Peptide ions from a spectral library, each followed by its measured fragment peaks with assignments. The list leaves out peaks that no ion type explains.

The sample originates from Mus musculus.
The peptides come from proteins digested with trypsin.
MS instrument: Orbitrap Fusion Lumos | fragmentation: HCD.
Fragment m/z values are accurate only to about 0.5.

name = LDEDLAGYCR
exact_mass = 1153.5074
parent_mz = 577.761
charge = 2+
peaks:
1042.51  29 y9 isotope; 1041.43  61 y9; 927.48  27 y8 isotope; 926.42  52 y8; 908.49  8 y8-H2O; 798.33  14 y7 isotope; 797.38  47 y7; 683.32  14 y6 isotope;
682.38  48 y6; 570.31  22 y5 isotope; 569.31  100 y5; 568.65  12 precursor-H2O++; 499.27  20 y4 isotope; 498.25  67 y4; 473.20  20 b4; 455.29  8 b4-H2O;
441.26  10 y3; 358.21  15 b3; 340.10  12 b3-H2O; 229.08  56 b2; 201.13  45 a2; 175.10  19 y1; 157.05  9 y1-H2O; 136.04  13 immonium Y
Estimated probability: 99%

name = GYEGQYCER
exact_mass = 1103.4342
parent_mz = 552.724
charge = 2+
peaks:
884.40  43 y7; 866.36  12 y7-H2O; 756.34  37 y6 isotope; 755.34  63 y6; 698.24  12 y5 or b6; 571.26  12 y4 isotope; 570.26  30 y4; 535.22  19 b5;
524.23  9 y8++; 407.13  22 y3 or b4; 221.08  31 b2; 193.06  100 a2; 175.09  22 y1; 136.10  35 immonium Y
Estimated probability: 99%

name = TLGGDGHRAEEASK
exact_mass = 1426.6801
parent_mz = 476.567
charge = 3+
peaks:
664.06  14 y13++; 634.28  2 y6; 607.31  100 y12++; 598.54  19 y12-H2O++ or y12-NH3++; 550.19  2 y10++; 492.87  19 y9++; 464.28  2 y8++; 434.11  4 y4;
305.20  5 y3; 234.01  10 y2; 215.09  12 b2; 187.07  92 a2; 146.99  8 y1; 129.10  8 y1-H2O
Estimated probability: 99%